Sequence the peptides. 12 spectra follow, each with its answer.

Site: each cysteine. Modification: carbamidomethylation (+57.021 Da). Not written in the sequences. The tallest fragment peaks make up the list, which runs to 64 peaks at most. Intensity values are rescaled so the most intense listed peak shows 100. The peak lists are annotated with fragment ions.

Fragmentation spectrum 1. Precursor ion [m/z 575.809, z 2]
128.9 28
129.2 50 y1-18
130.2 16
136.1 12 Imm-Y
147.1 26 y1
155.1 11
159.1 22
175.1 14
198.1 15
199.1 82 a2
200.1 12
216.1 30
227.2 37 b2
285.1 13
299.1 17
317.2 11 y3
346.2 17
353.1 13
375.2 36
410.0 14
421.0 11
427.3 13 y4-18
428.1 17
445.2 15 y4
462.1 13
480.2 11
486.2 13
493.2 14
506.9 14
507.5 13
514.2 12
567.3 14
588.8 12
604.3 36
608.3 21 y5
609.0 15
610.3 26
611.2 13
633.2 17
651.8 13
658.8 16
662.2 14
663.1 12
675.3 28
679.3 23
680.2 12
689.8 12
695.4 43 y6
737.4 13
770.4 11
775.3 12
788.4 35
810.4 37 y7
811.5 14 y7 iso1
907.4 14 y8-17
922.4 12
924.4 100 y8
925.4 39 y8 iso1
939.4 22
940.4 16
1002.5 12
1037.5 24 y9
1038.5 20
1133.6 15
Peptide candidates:
* ILNDSYQAVK [very high]
Elemental formula: C51H83N13O17

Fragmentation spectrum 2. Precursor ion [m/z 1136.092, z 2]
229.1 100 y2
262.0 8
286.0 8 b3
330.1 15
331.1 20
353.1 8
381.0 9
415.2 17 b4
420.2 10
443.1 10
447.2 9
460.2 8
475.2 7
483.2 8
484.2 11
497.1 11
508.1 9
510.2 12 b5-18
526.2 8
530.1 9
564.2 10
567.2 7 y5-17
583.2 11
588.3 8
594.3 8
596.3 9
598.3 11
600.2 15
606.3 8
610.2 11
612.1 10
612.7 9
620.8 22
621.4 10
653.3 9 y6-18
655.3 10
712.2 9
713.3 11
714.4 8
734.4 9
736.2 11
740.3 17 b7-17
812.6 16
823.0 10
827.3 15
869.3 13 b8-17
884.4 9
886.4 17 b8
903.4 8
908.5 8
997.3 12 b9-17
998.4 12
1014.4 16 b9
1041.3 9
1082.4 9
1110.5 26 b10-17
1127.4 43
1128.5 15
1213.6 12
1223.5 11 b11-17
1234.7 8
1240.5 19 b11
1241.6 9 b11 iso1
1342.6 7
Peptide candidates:
* LGDELDNEQLLVNFSELIPL [high]
Elemental formula: C102H163N23O35

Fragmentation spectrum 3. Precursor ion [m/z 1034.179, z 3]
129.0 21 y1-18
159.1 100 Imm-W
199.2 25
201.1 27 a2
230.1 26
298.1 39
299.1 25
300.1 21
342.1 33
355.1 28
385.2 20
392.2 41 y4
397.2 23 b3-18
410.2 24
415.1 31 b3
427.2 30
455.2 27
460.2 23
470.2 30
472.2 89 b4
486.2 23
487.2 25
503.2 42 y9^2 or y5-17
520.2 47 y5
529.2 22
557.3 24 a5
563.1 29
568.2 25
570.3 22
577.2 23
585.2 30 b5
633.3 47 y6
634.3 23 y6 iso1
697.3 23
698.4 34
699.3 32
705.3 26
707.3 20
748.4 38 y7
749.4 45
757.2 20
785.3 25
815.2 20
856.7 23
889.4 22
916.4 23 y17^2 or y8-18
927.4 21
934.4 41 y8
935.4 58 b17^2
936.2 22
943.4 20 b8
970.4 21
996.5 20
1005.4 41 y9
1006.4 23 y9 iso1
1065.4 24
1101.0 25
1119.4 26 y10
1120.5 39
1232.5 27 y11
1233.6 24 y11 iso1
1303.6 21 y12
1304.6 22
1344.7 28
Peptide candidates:
* DLWGLDNETKPEASIQALNAWDIQTGSK [very high]
Elemental formula: C136H210N36O47

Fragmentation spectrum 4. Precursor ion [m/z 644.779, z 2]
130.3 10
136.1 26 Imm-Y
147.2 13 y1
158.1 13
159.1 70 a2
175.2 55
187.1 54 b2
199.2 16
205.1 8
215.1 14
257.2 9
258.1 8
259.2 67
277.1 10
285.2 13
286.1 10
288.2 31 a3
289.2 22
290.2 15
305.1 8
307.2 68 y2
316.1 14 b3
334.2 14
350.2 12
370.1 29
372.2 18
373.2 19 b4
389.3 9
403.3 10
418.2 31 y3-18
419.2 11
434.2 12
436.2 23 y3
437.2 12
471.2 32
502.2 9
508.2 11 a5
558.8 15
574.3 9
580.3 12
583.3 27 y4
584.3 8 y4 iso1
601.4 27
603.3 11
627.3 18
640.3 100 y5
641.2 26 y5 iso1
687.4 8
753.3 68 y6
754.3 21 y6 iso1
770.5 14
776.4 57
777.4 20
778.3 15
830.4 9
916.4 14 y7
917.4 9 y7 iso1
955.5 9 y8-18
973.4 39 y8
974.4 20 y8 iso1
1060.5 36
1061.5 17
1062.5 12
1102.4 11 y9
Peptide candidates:
* DAEGYLGFECK [very high]
Elemental formula: C56H81N13O20S

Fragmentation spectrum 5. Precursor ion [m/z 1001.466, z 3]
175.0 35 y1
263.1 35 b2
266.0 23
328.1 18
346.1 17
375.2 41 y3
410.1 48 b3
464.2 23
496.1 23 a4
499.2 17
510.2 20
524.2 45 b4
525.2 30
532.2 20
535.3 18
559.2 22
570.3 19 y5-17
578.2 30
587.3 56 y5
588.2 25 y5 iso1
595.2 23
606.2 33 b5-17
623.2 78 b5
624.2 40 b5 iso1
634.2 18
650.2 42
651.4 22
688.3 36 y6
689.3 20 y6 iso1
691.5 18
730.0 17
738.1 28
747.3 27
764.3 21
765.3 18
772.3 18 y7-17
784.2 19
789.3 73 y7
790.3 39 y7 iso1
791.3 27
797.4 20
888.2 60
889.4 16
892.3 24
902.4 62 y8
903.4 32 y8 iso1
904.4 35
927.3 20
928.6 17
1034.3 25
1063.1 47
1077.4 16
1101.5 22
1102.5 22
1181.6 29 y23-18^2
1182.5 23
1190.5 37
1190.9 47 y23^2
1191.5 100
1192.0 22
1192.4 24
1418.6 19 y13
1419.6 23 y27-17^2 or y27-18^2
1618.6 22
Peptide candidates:
* M(+15.99)DFNVPPAPTADNPTGTCVVLTTPDAER [high]
Elemental formula: C127H200N34O46S2

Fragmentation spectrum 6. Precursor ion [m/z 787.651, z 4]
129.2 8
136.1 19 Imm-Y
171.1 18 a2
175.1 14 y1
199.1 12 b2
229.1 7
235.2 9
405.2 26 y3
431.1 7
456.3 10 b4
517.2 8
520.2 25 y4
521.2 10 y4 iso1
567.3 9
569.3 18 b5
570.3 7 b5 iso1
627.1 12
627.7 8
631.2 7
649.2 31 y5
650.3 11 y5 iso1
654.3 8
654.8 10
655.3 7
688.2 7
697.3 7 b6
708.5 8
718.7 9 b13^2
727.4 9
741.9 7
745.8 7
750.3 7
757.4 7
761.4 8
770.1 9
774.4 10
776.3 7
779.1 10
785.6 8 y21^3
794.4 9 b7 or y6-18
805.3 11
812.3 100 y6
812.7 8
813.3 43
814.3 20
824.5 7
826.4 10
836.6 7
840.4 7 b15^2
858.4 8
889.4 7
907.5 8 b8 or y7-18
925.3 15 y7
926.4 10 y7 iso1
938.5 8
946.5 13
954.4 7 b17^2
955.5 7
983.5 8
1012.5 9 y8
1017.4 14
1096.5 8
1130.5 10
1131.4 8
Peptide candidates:
* VVEQLKPLLDKGDMIIDGGNSLYEDTER [very high]
Elemental formula: C136H223N35O48S

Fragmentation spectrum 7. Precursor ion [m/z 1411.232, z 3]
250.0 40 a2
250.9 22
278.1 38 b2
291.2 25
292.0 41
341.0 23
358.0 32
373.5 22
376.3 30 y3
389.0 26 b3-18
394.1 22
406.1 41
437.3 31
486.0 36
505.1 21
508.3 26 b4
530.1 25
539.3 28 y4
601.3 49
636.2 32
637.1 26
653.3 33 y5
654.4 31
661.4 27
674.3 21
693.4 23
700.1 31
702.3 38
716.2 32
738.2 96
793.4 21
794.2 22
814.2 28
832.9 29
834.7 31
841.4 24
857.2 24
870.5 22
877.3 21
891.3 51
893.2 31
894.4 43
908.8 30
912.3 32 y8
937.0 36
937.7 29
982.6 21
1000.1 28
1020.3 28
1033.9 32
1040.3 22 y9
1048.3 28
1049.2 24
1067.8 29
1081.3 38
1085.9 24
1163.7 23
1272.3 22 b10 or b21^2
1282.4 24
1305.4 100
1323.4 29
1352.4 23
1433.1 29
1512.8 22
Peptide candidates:
* NYETENYDQDQGSQNYQYQSSENYQDQGSDNYQTK [high]
Elemental formula: C175H243N49O75

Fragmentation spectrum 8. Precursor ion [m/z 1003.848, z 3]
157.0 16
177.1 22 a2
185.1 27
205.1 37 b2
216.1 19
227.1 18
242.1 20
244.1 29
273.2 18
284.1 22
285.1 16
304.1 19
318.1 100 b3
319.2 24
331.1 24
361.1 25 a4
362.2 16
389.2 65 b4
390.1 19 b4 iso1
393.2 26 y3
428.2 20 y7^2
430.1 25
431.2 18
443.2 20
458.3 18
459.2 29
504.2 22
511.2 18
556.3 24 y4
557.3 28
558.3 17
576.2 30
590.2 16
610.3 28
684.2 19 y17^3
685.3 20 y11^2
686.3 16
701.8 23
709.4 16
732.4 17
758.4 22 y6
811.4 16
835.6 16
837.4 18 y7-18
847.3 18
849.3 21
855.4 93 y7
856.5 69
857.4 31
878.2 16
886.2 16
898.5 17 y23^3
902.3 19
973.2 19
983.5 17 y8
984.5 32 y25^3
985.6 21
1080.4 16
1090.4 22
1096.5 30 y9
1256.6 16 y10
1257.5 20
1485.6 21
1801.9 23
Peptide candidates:
* GFIAIDQSQSYTLTDLCLKPTTYFVK [high]
Elemental formula: C138H213N31O42S

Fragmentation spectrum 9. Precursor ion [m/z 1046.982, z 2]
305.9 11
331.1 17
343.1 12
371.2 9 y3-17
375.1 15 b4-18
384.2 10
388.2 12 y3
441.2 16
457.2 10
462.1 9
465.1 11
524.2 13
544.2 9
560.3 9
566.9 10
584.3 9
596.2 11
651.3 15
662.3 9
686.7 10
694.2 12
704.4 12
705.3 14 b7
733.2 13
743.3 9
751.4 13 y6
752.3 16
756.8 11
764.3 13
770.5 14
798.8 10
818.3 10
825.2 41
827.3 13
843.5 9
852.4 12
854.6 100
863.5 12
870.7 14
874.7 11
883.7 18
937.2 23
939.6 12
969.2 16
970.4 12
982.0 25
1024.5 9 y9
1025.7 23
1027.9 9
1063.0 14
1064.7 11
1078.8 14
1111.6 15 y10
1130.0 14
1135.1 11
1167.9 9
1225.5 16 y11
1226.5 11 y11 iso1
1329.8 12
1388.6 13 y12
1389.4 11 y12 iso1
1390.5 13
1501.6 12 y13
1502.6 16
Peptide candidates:
* AYSAAQLYNSTGDYAEVNR [high]
Elemental formula: C90H133N25O33

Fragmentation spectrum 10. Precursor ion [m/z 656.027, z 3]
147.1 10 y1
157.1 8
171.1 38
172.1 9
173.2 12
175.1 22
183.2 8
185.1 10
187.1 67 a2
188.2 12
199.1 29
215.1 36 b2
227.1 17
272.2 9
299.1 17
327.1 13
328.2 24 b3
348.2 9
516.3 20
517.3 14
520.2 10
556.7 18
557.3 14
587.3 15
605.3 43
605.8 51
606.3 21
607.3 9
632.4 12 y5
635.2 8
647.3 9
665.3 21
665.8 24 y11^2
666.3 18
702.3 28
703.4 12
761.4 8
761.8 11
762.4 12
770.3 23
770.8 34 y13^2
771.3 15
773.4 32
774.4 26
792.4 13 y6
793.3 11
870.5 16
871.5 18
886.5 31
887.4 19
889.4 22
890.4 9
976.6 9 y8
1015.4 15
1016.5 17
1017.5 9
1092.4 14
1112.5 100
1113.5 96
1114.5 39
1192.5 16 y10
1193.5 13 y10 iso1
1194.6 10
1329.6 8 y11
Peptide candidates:
* TLLVPIHTDALCLKEDK [very high]
Elemental formula: C87H148N22O27S

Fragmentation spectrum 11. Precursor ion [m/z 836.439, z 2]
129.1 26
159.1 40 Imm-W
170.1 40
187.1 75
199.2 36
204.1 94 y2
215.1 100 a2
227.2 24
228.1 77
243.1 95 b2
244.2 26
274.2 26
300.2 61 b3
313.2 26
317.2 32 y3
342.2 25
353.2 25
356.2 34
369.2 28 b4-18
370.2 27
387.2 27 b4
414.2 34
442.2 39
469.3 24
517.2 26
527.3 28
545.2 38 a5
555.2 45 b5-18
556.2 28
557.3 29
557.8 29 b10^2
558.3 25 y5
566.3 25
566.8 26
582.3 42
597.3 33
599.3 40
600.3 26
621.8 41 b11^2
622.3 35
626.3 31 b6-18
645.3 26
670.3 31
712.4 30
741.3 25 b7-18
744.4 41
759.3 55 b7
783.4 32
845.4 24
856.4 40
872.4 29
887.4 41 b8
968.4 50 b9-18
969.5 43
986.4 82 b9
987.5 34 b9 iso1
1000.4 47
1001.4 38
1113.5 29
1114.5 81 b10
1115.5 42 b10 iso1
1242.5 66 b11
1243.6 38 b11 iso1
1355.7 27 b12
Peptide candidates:
* LEGSWADKVQQIINA [very high]
Elemental formula: C74H118N20O24

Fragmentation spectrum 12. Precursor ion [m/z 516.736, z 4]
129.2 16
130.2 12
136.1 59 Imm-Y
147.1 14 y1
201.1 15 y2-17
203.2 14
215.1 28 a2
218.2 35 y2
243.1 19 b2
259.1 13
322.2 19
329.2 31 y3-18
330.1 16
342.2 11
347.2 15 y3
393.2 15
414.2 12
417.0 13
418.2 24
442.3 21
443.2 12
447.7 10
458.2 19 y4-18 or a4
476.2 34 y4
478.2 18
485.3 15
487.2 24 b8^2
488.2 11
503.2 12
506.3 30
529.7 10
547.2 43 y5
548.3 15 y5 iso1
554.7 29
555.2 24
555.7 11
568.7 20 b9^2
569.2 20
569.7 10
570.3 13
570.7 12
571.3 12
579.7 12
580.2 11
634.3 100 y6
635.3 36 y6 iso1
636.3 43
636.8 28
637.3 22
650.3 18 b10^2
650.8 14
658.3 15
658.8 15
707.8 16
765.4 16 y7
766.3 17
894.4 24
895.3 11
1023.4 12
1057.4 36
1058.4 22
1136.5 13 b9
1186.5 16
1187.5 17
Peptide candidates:
* IEKDTDRDYYMSAEEAK [very high]
Elemental formula: C87H134N22O34S

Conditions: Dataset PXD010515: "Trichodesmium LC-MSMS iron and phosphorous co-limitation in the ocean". Source organism: Trichodesmium erythraeum IMS101. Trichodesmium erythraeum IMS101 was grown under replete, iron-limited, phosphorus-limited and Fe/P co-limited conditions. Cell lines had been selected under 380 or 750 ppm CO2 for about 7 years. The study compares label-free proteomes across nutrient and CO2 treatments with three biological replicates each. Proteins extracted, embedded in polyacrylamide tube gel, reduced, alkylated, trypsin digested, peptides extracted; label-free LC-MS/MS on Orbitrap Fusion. Experimental condition: strain: IMS101. The protease used was trypsin. The data come from Orbitrap Fusion. MS2 resolution: low (0.5 m/z tolerance).